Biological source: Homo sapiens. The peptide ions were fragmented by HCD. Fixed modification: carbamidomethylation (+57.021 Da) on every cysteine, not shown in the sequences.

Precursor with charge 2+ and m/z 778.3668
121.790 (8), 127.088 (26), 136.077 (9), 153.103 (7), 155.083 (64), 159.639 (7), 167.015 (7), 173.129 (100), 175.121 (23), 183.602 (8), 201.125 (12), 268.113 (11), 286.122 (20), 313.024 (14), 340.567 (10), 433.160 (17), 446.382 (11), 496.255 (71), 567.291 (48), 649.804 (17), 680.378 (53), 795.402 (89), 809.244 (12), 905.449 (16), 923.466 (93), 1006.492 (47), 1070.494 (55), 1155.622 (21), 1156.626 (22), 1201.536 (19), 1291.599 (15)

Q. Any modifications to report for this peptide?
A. Affirmative: oxidation on M6.

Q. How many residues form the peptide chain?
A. It has 14 residues.

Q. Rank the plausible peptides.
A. SIGPMM[+15.9949]QDLAGTYR (prob. 95%)

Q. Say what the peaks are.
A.
y1: 175.121
y4: 496.255
y5: 567.291
y6: 680.378
y7: 795.402
y8: 923.466
y9: 1070.494
y10: 1201.536
y11++: 649.804
b2: 201.125
y8-H2O: 905.449
a2: 173.129
int. GP-CO: 127.088
int. GP: 155.083
int. GPM: 286.122
int. GPMM[+15.9949]: 433.160
imm(Y): 136.077

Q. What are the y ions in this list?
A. y1, y4, y5, y6, y7, y8, y9, y10 and y11.

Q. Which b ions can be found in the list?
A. b2.

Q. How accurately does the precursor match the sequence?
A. m/z calculated: 778.3658. Resulting error: +1.3 ppm.

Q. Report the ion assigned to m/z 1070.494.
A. The ion y9 gives the peak at m/z 1070.494; it corresponds to the last 9 residues (MQDLAGTYR), charge 1+.